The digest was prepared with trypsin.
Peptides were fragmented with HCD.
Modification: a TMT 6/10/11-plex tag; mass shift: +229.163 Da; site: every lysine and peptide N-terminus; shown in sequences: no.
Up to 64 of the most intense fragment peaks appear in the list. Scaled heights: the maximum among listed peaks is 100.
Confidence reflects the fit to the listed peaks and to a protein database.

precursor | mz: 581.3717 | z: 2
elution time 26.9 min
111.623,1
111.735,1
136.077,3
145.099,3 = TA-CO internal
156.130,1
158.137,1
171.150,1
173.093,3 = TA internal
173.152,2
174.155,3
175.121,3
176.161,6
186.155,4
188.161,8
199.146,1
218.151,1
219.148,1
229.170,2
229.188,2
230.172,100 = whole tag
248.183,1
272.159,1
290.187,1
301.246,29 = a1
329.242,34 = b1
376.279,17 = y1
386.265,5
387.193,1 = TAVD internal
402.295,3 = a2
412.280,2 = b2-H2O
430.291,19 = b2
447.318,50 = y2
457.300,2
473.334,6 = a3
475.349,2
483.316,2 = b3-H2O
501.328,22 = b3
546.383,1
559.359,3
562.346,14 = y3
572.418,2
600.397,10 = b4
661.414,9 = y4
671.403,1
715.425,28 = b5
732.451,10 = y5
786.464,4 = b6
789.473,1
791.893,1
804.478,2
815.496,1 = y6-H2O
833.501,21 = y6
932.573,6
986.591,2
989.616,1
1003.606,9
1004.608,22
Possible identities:
1. VTAVDAK - near certain, 99%
PTMs: only the fixed ones | Molecular formula: C46[13C]8H94N10[15N]2O15 | Error: +10.1 ppm | Share of listed intensity explained: 79%